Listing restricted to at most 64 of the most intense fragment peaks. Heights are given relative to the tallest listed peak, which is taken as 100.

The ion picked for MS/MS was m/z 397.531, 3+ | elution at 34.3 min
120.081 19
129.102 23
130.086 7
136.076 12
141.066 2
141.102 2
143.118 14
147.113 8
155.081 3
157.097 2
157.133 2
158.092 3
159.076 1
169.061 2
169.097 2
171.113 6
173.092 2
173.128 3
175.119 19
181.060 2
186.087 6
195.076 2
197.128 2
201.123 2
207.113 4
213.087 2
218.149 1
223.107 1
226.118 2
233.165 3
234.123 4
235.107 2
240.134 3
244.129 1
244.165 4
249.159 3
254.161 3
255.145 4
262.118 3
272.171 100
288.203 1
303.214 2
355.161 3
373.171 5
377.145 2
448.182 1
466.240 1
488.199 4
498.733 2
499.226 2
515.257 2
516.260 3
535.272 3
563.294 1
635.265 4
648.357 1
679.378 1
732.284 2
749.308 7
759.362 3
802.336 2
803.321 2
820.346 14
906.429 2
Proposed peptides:
#1 VANFDEKDPR (0.98)
PTMs: none
Molecular formula: C51H79N15O18
Share of listed intensity explained: 57%
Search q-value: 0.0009
Peak labels: 272.171 is y2, 175.119 is y1, 120.081 is imm. F, 143.118 is a2, 171.113 is b2, 186.087 is AN internal, 373.171 is DEK internal, 255.145 is y2-17, 234.123 is NF-28 internal, 488.199 is DEKD internal, 355.161 is DEK-18 internal, 158.092 is y1-17, 262.118 is NF internal, 759.362 is y6, 254.161 is y2-18, 377.145 is NFD internal, 906.429 is y7, 213.087 is DP internal, 448.182 is ANFD internal, 244.129 is KD internal

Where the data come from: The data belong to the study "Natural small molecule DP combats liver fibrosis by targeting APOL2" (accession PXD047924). Organism(s): Homo sapiens. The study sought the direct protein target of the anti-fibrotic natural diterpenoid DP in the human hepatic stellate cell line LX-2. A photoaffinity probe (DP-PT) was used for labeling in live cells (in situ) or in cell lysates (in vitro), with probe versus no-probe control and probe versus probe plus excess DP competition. Sample details: strain: LX-2; material: hepatic stellate cell lysate (in vitro labeling); comparison: 10 µM DP-PT probe versus 10 µM DP-PT probe plus 50 µM DP. The proteins had been digested by trypsin. Instrument: Q Exactive, HCD.